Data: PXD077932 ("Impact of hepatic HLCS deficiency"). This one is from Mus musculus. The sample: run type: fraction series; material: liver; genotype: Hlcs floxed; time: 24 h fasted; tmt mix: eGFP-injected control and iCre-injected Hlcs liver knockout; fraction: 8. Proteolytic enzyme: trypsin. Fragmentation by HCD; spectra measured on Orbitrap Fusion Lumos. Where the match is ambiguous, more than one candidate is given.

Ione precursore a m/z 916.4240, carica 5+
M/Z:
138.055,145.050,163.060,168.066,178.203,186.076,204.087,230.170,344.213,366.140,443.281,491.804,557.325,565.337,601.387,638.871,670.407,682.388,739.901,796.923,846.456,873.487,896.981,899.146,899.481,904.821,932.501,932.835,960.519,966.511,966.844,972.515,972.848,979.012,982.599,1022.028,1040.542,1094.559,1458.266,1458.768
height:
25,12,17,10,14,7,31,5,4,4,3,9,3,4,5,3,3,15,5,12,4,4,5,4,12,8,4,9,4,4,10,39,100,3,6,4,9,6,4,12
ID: not identified
Precursor neutral mass: 4577.084 Da